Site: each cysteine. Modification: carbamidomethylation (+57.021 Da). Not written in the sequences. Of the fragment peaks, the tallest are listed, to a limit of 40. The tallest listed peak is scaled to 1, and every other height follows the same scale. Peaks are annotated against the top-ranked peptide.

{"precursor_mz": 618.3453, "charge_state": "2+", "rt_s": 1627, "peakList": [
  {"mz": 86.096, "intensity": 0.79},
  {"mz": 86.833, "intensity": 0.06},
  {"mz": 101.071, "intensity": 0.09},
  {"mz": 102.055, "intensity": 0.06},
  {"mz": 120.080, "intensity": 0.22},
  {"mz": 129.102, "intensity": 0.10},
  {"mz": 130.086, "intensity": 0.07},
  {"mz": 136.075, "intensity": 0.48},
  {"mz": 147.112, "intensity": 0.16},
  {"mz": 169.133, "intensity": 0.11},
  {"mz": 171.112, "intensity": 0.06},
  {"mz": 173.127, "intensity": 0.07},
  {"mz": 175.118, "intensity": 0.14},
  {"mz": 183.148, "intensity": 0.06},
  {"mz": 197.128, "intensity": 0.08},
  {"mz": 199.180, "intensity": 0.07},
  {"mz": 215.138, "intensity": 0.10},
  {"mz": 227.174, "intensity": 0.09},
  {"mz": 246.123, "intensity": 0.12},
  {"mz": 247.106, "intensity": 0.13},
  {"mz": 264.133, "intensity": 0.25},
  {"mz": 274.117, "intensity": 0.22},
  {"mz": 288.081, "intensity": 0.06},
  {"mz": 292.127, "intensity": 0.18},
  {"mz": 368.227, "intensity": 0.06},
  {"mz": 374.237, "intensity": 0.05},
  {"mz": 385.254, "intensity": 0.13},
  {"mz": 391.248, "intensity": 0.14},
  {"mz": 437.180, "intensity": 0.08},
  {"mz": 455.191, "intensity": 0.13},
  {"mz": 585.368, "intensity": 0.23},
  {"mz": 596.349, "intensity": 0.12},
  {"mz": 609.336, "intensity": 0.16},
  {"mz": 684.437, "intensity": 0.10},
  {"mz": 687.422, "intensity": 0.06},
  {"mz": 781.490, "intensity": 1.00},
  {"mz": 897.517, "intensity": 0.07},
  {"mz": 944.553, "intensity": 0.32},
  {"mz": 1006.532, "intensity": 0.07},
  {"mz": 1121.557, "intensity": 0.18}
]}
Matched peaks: 175.12 [y1] | 385.25 [y3] | 585.37 [y5] | 684.44 [y6] | 781.49 [y7] | 391.25 [y7++] | 944.55 [y8] | 292.13 [b2] | 455.19 [b3] | 368.23 [y3-NH3] | 274.12 [b2-H2O] | 437.18 [b3-H2O] | 101.07 [a1] | 264.13 [a2] | 609.34 [precursor-H2O++] | 169.13 [int. PV-CO] | 197.13 [int. PV] | 86.10 [immonium L/I] | 136.08 [immonium Y]
Candidates:
1) QYYPVSIPLR	99%
Mods: none
Formula: C59H90N14O15
Mass error: +4.1 ppm
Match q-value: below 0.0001
Protein: Raftlin, lipid raft linker 1 (RFTN1, A0A8I3PJF7)
Residues: 416-425
Residues whose order the peaks leave open: Q1-Y2, S6-I7, P8-L9

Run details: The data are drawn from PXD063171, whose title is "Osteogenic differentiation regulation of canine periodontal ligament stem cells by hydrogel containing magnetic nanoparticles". The biological source of the sample is Canis lupus lupus. Recorded for this sample: material: periodontal ligament stem cells. The proteins underwent trypsin digestion. Measurements were performed with Q Exactive as the instrument.